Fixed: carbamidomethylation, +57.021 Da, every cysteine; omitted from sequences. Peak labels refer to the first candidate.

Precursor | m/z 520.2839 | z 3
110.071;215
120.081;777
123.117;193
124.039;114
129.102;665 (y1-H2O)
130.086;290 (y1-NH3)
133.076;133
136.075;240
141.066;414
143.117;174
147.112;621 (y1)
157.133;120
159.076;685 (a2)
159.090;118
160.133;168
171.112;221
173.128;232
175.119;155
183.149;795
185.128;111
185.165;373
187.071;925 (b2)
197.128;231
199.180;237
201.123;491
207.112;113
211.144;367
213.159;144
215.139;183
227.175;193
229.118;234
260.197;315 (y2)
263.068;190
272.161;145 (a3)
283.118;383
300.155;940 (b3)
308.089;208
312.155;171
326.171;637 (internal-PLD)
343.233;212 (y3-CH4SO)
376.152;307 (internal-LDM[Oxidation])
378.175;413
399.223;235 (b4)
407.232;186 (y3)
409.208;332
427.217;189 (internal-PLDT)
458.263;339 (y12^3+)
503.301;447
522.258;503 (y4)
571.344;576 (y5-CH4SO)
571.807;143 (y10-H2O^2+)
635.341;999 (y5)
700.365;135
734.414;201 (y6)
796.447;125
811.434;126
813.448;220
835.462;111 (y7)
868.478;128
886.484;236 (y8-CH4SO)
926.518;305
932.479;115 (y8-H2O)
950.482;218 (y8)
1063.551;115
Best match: GELVPLDTVLDM[Oxidation]IK
Probability correct: 99%
Monoisotopic mass: 1557.8324 Da; Organism: Danio rerio

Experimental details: organism=Danio rerio. Recorded for this sample: material: whole brain homogenate. Proteolysis was carried out with trypsin. Recorded on Q Exactive.